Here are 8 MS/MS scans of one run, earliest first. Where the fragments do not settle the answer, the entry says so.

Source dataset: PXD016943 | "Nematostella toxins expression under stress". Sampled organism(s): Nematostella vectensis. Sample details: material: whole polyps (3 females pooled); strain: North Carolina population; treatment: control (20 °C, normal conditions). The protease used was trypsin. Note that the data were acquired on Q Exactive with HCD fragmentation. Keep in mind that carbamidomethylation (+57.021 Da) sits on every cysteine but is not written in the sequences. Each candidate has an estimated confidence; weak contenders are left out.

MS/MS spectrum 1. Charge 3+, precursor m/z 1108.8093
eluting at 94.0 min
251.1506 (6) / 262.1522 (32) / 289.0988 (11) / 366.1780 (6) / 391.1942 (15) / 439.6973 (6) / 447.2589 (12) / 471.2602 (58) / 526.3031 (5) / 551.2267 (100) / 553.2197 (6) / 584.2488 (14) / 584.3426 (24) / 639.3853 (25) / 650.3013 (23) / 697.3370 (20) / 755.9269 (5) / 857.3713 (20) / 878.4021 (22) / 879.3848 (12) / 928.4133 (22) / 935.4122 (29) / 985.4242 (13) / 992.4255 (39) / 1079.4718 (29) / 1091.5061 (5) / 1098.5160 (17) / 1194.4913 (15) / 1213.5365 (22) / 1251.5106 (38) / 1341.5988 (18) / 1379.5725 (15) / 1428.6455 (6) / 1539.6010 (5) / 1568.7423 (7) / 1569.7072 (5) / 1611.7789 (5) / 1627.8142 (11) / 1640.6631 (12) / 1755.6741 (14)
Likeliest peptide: IHDSMLCAGLDQGGIDTCQGDSGGPMVCESR as its M+1 isotope
Certainty: almost certain
Alternatives: -
Bonds covered: 24 of 30
Ions assigned:
251.1506 (6) (b2) / 262.1522 (32) (y2) / 289.0988 (11) (internal CQ) / 366.1780 (6) (b3) / 391.1942 (15) (y3) / 439.6973 (6) (y7 2+) / 447.2589 (12) (unknown) / 471.2602 (58) (unknown) / 526.3031 (5) (unknown) / 551.2267 (100) (y4) / 553.2197 (6) (unknown) / 584.2488 (14) (b5) / 584.3426 (24) (unknown) / 639.3853 (25) (unknown) / 650.3013 (23) (y5) / 697.3370 (20) (b6) / 755.9269 (5) (unknown) / 857.3713 (20) (b7) / 878.4021 (22) (y7) / 879.3848 (12) (unknown) / 928.4133 (22) (b8) / 935.4122 (29) (y8) / 985.4242 (13) (b9) / 992.4255 (39) (y9) / 1079.4718 (29) (y10) / 1091.5061 (5) (unknown) / 1098.5160 (17) (b10) / 1194.4913 (15) (y11) / 1213.5365 (22) (b11) / 1251.5106 (38) (y12) / 1341.5988 (18) (b12) / 1379.5725 (15) (y13) / 1428.6455 (6) (unknown) / 1539.6010 (5) (y14) / 1568.7423 (7) (b15) / 1569.7072 (5) (unknown) / 1611.7789 (5) (unknown) / 1627.8142 (11) (unknown) / 1640.6631 (12) (y15) / 1755.6741 (14) (y16)

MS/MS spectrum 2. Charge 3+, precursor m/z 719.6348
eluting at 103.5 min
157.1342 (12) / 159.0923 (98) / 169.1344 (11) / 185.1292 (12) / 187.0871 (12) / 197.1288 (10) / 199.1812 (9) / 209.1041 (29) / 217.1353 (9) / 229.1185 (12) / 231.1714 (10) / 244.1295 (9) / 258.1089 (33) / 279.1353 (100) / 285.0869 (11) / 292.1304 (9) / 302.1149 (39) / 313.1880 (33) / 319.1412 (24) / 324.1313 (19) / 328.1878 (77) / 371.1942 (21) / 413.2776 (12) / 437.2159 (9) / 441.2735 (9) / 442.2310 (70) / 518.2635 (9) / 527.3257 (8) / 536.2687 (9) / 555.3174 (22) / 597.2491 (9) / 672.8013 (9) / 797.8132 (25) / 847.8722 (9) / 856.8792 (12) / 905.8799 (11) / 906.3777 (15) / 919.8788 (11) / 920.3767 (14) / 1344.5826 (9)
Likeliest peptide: AHDLCWGEVNHCDPFWN
Certainty: highly likely
Alternatives: -
Error: +9.1 ppm | Bonds covered: 6 of 16
Ions assigned:
157.1342 (12) (unknown) / 159.0923 (98) (immonium W) / 169.1344 (11) (unknown) / 185.1292 (12) (unknown) / 187.0871 (12) (unknown) / 197.1288 (10) (unknown) / 199.1812 (9) (unknown) / 209.1041 (29) (b2) / 217.1353 (9) (unknown) / 229.1185 (12) (unknown) / 231.1714 (10) (unknown) / 244.1295 (9) (unknown) / 258.1089 (33) (unknown) / 279.1353 (100) (unknown) / 285.0869 (11) (unknown) / 292.1304 (9) (unknown) / 302.1149 (39) (y2-NH3) / 313.1880 (33) (unknown) / 319.1412 (24) (y2) / 324.1313 (19) (b3) / 328.1878 (77) (unknown) / 371.1942 (21) (unknown) / 413.2776 (12) (unknown) / 437.2159 (9) (b4) / 441.2735 (9) (unknown) / 442.2310 (70) (unknown) / 518.2635 (9) (unknown) / 527.3257 (8) (unknown) / 536.2687 (9) (unknown) / 555.3174 (22) (unknown) / 597.2491 (9) (b5) / 672.8013 (9) (unknown) / 797.8132 (25) (b13 2+) / 847.8722 (9) (unknown) / 856.8792 (12) (unknown) / 905.8799 (11) (unknown) / 906.3777 (15) (unknown) / 919.8788 (11) (b15 2+) / 920.3767 (14) (b15 2+ 13C) / 1344.5826 (9) (unknown)

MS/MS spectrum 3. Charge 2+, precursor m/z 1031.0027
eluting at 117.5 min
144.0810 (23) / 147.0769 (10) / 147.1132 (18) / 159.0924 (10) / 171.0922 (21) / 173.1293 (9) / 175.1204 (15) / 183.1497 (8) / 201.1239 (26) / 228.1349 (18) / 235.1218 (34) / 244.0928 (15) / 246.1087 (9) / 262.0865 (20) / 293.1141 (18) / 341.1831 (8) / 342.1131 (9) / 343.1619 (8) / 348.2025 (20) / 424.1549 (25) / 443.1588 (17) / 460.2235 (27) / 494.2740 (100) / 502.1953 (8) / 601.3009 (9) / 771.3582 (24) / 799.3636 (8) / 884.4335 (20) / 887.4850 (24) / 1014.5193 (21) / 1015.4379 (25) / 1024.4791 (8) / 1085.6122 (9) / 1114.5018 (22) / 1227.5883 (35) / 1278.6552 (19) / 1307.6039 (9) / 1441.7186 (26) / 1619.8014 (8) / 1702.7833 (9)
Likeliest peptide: SGTIFDNVLVTDSVEHAEQ
Certainty: highly likely
Alternatives: -
Error: +10.2 ppm | Bonds covered: 7 of 18
Ions assigned:
144.0810 (23) (unknown) / 147.0769 (10) (y1) / 147.1132 (18) (unknown) / 159.0924 (10) (unknown) / 171.0922 (21) (unknown) / 173.1293 (9) (unknown) / 175.1204 (15) (unknown) / 183.1497 (8) (unknown) / 201.1239 (26) (unknown) / 228.1349 (18) (unknown) / 235.1218 (34) (unknown) / 244.0928 (15) (unknown) / 246.1087 (9) (b3) / 262.0865 (20) (unknown) / 293.1141 (18) (unknown) / 341.1831 (8) (b4-H2O) / 342.1131 (9) (unknown) / 343.1619 (8) (unknown) / 348.2025 (20) (unknown) / 424.1549 (25) (unknown) / 443.1588 (17) (unknown) / 460.2235 (27) (unknown) / 494.2740 (100) (unknown) / 502.1953 (8) (unknown) / 601.3009 (9) (unknown) / 771.3582 (24) (unknown) / 799.3636 (8) (y7) / 884.4335 (20) (b17-H2O 2+) / 887.4850 (24) (unknown) / 1014.5193 (21) (unknown) / 1015.4379 (25) (y9) / 1024.4791 (8) (unknown) / 1085.6122 (9) (unknown) / 1114.5018 (22) (y10) / 1227.5883 (35) (y11) / 1278.6552 (19) (unknown) / 1307.6039 (9) (unknown) / 1441.7186 (26) (unknown) / 1619.8014 (8) (unknown) / 1702.7833 (9) (y15)

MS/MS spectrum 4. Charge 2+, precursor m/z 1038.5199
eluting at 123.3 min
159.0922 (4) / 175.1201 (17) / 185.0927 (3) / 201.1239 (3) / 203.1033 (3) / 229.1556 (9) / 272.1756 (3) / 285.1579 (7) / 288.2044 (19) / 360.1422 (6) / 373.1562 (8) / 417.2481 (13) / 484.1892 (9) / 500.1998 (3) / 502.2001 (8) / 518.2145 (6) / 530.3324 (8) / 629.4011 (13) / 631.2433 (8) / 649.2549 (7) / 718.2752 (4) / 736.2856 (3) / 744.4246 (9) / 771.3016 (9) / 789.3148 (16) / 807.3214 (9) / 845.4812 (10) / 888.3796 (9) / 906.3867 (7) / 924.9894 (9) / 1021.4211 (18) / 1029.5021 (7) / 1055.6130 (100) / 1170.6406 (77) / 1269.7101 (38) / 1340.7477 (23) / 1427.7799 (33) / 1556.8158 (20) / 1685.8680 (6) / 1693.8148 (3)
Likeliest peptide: MGTTEESAVDPLTDVIELR
Certainty: almost certain
Alternatives: -
Error: +7.7 ppm | Bonds covered: 14 of 18
Ions assigned:
159.0922 (4) (unknown) / 175.1201 (17) (y1) / 185.0927 (3) (internal TT-H2O) / 201.1239 (3) (unknown) / 203.1033 (3) (internal TT) / 229.1556 (9) (unknown) / 272.1756 (3) (unknown) / 285.1579 (7) (unknown) / 288.2044 (19) (y2) / 360.1422 (6) (internal TEE) / 373.1562 (8) (b4-H2O) / 417.2481 (13) (y3) / 484.1892 (9) (unknown) / 500.1998 (3) (unknown) / 502.2001 (8) (b5-H2O) / 518.2145 (6) (unknown) / 530.3324 (8) (y4) / 629.4011 (13) (y5) / 631.2433 (8) (b6-H2O) / 649.2549 (7) (b6) / 718.2752 (4) (b7-H2O) / 736.2856 (3) (b7) / 744.4246 (9) (y6) / 771.3016 (9) (unknown) / 789.3148 (16) (b8-H2O) / 807.3214 (9) (b8) / 845.4812 (10) (y7) / 888.3796 (9) (b9-H2O) / 906.3867 (7) (b9) / 924.9894 (9) (unknown) / 1021.4211 (18) (b10) / 1029.5021 (7) (precursor-H2O 2+) / 1055.6130 (100) (y9) / 1170.6406 (77) (y10) / 1269.7101 (38) (y11) / 1340.7477 (23) (y12) / 1427.7799 (33) (y13) / 1556.8158 (20) (y14) / 1685.8680 (6) (y15) / 1693.8148 (3) (unknown)

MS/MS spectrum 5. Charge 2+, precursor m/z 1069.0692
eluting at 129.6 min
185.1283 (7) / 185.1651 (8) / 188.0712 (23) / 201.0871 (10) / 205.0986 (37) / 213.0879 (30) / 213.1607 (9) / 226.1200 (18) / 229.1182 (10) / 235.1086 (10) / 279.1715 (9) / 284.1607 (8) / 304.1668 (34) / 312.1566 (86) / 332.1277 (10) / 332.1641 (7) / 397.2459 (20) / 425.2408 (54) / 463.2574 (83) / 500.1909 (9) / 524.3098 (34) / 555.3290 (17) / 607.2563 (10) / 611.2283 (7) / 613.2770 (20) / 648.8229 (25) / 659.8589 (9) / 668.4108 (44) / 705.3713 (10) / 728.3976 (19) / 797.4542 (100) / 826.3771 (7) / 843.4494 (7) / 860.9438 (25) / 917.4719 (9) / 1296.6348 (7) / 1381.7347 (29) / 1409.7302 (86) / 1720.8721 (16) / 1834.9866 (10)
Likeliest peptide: LRDVAIEPQNCIPDVIVW
Certainty: highly likely
Alternatives: -
Error: +9.4 ppm | Bonds covered: 8 of 17
Ions assigned:
185.1283 (7) (internal AI) / 185.1651 (8) (internal VI-CO) / 188.0712 (23) (unknown) / 201.0871 (10) (unknown) / 205.0986 (37) (y1) / 213.0879 (30) (internal PD) / 213.1607 (9) (internal VI) / 226.1200 (18) (internal PQ) / 229.1182 (10) (unknown) / 235.1086 (10) (unknown) / 279.1715 (9) (unknown) / 284.1607 (8) (unknown) / 304.1668 (34) (y2) / 312.1566 (86) (internal PDV) / 332.1277 (10) (unknown) / 332.1641 (7) (unknown) / 397.2459 (20) (unknown) / 425.2408 (54) (internal IPDV) / 463.2574 (83) (unknown) / 500.1909 (9) (internal PQNC) / 524.3098 (34) (internal PDVIV) / 555.3290 (17) (b5) / 607.2563 (10) (unknown) / 611.2283 (7) (unknown) / 613.2770 (20) (internal PQNCI) / 648.8229 (25) (b11 2+) / 659.8589 (9) (unknown) / 668.4108 (44) (b6) / 705.3713 (10) (b12 2+) / 728.3976 (19) (y6) / 797.4542 (100) (b7) / 826.3771 (7) (unknown) / 843.4494 (7) (unknown) / 860.9438 (25) (b15 2+) / 917.4719 (9) (b16 2+) / 1296.6348 (7) (b11) / 1381.7347 (29) (a12) / 1409.7302 (86) (b12) / 1720.8721 (16) (b15) / 1834.9866 (10) (unknown)

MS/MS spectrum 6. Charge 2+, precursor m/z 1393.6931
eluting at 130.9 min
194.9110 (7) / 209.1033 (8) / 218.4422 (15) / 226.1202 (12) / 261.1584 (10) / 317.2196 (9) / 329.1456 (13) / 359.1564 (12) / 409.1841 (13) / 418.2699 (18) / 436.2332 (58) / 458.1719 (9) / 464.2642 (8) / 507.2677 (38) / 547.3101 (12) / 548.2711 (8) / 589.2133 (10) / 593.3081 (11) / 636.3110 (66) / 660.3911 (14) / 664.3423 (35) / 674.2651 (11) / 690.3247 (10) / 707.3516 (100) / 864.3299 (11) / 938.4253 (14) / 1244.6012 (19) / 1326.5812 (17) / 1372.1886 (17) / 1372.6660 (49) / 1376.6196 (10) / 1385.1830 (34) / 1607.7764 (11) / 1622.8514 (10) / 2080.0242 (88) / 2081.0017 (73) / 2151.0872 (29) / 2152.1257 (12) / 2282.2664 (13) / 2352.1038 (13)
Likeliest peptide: [Carbamyl]-AAIHAEAPEFVEMSTEQEILETGIK
Certainty: about even
Alternatives: -
Ions assigned:
194.9110 (7) (unknown) / 209.1033 (8) (internal HA) / 218.4422 (15) (unknown) / 226.1202 (12) (unknown) / 261.1584 (10) (unknown) / 317.2196 (9) (y3) / 329.1456 (13) (unknown) / 359.1564 (12) (internal TEQ) / 409.1841 (13) (internal HAEA) / 418.2699 (18) (y4) / 436.2332 (58) (b4) / 458.1719 (9) (unknown) / 464.2642 (8) (unknown) / 507.2677 (38) (b5) / 547.3101 (12) (y5) / 548.2711 (8) (unknown) / 589.2133 (10) (unknown) / 593.3081 (11) (unknown) / 636.3110 (66) (b6) / 660.3911 (14) (y6) / 664.3423 (35) (unknown) / 674.2651 (11) (unknown) / 690.3247 (10) (unknown) / 707.3516 (100) (b7) / 864.3299 (11) (unknown) / 938.4253 (14) (unknown) / 1244.6012 (19) (y22 2+) / 1326.5812 (17) (unknown) / 1372.1886 (17) (unknown) / 1372.6660 (49) (unknown) / 1376.6196 (10) (unknown) / 1385.1830 (34) (precursor-NH3 2+) / 1607.7764 (11) (y14) / 1622.8514 (10) (unknown) / 2080.0242 (88) (y18) / 2081.0017 (73) (unknown) / 2151.0872 (29) (y19) / 2152.1257 (12) (unknown) / 2282.2664 (13) (unknown) / 2352.1038 (13) (b21-NH3)

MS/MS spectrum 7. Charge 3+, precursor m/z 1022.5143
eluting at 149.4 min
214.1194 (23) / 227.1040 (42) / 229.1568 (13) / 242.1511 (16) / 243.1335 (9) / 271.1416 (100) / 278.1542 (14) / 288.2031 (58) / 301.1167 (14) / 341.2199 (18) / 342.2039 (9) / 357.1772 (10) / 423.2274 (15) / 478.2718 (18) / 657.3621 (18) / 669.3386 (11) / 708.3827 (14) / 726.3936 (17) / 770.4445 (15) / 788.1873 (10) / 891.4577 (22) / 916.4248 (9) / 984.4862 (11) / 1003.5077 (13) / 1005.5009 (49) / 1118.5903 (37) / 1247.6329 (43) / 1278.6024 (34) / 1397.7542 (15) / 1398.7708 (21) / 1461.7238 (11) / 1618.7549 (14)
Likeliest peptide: GNEMSEVLRDFPELTVEINGQVESIMK as its M+1 isotope
Certainty: highly likely
Alternatives: -
Bonds covered: 8 of 26
Ions assigned:
214.1194 (23) (unknown) / 227.1040 (42) (unknown) / 229.1568 (13) (unknown) / 242.1511 (16) (unknown) / 243.1335 (9) (unknown) / 271.1416 (100) (unknown) / 278.1542 (14) (y2) / 288.2031 (58) (unknown) / 301.1167 (14) (b3) / 341.2199 (18) (unknown) / 342.2039 (9) (internal EVL) / 357.1772 (10) (internal EIN) / 423.2274 (15) (unknown) / 478.2718 (18) (y4) / 657.3621 (18) (unknown) / 669.3386 (11) (unknown) / 708.3827 (14) (unknown) / 726.3936 (17) (unknown) / 770.4445 (15) (unknown) / 788.1873 (10) (unknown) / 891.4577 (22) (y8) / 916.4248 (9) (unknown) / 984.4862 (11) (unknown) / 1003.5077 (13) (unknown) / 1005.5009 (49) (y9) / 1118.5903 (37) (y10) / 1247.6329 (43) (y11) / 1278.6024 (34) (b11) / 1397.7542 (15) (unknown) / 1398.7708 (21) (unknown) / 1461.7238 (11) (unknown) / 1618.7549 (14) (unknown)

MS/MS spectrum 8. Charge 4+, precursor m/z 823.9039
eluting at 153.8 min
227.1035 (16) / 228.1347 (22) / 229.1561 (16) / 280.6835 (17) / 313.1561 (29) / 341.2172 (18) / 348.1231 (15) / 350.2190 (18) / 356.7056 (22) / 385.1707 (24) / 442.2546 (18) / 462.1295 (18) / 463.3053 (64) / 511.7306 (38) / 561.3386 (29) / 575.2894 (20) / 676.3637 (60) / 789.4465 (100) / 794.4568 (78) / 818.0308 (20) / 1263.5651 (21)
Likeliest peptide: HLVLPYAPDSPTGEDFSTDTMN[Deamidated]IIDSVLSR as its M+1 isotope
Certainty: about even
Alternatives: HLVLPYAPDSPTGEDFSTDTMNIIDSVLSR as its M+2 isotope, less likely
Ions assigned (first sequence):
227.1035 (16) (unknown) / 228.1347 (22) (unknown) / 229.1561 (16) (unknown) / 280.6835 (17) (b5 2+) / 313.1561 (29) (unknown) / 341.2172 (18) (unknown) / 348.1231 (15) (internal DTM) / 350.2190 (18) (b3) / 356.7056 (22) (unknown) / 385.1707 (24) (internal PTGE) / 442.2546 (18) (unknown) / 462.1295 (18) (unknown) / 463.3053 (64) (b4) / 511.7306 (38) (unknown) / 561.3386 (29) (y5) / 575.2894 (20) (unknown) / 676.3637 (60) (y6) / 789.4465 (100) (y7) / 794.4568 (78) (b7) / 818.0308 (20) (unknown) / 1263.5651 (21) (unknown)